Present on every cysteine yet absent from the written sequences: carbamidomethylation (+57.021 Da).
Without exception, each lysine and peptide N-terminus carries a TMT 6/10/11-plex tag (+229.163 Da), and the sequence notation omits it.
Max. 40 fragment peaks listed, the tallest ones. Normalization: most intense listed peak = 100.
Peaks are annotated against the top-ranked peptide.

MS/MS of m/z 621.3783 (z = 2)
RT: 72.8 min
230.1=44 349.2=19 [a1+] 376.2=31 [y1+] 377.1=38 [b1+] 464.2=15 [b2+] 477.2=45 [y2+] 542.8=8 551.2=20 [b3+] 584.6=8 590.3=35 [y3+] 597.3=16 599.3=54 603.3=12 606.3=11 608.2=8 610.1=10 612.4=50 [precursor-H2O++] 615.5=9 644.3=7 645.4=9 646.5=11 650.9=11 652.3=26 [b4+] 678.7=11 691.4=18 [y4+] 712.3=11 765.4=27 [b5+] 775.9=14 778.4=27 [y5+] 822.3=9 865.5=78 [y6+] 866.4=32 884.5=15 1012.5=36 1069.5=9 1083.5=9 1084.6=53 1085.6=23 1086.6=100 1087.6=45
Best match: FSSTLTK 99%
PTMs: only the fixed ones | Molecular formula: C51[13C]8H98N10[15N]2O16 | Theoretical neutral mass: 1240.7433 Da | Bonds covered: 6 of 6 | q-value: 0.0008 | Protein: C2 domain-containing protein 2 (C2CD2, Q9Y426) | Location: 299-305 | Residues the ladder does not order: none

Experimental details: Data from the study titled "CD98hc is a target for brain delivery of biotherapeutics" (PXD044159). The analysed material came from Homo sapiens. The digest was prepared with trypsin. How were the spectra acquired? On Orbitrap Fusion, using CID. Low-resolution MS/MS; allow 0.5 m/z on fragment masses.